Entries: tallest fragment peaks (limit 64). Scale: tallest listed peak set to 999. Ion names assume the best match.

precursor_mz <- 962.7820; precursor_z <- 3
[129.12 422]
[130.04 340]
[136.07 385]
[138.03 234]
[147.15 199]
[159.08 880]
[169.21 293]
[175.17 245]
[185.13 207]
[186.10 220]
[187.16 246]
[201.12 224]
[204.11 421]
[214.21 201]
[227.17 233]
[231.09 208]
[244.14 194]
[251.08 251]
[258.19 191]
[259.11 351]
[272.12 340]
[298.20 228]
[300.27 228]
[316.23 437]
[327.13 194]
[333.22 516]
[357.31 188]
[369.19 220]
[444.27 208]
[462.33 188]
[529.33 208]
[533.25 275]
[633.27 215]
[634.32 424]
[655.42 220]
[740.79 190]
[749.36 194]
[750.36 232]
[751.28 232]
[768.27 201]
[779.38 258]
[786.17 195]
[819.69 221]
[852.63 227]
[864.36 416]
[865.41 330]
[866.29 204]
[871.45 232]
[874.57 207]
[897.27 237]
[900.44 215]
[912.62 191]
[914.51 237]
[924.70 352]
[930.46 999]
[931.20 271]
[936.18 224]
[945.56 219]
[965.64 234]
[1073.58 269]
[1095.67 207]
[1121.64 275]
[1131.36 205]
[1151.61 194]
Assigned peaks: no assignments
ID: no reliable match

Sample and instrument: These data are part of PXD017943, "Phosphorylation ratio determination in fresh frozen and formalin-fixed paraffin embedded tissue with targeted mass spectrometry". The sample was sourced from Homo sapiens. Sample details: material: fresh frozen brain tissue; clinical group: normal brain. Data were collected on Orbitrap Fusion Lumos. Fragment tolerance: 0.5 m/z.